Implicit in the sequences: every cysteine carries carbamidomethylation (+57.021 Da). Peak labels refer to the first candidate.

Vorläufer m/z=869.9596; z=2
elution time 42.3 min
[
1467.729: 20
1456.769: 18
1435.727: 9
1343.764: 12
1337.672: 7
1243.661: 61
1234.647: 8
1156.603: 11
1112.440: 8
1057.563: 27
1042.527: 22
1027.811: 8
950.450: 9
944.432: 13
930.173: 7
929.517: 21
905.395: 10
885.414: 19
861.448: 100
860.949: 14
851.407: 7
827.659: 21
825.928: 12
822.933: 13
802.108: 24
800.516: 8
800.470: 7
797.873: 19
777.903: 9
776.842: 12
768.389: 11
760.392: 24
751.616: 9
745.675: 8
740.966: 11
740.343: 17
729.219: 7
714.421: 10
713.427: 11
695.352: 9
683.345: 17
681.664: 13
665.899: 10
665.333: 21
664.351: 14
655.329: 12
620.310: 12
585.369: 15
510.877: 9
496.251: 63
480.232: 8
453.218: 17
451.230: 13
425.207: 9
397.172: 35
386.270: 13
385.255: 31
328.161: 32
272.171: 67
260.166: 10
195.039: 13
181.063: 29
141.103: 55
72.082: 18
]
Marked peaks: 861.448: parent-NH3++, 272.171: y(2), 496.251: b(5), 1243.661: y(11), 141.103: a(2), 328.161: internal NNV, 385.255: y(3), 1057.563: y(9), 1467.729: b(14), 1456.769: y(13), 72.082: imm(V), 585.369: y(5), 860.949: parent-H2O++, 825.928: y(15)-NH3++, 713.427: y(6)
Suggested sequence: APNNVSVEQSQTVIPR (prob. 99%)
Share of listed intensity explained: 46%
Bond coverage: 7 of 15
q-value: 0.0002
Precursor neutral mass: 1737.905 Da

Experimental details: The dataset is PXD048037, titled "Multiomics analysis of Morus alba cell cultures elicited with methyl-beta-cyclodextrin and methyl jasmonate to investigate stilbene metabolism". Sample organism: Morus alba. Conditions of this sample: material: suspension culture cells; extract: total protein, phenol extraction, tryptic digest; time: 48 h. The digestion used trypsin. Instrument and fragmentation method: 6550 iFunnel Q-TOF LC/MS, CID.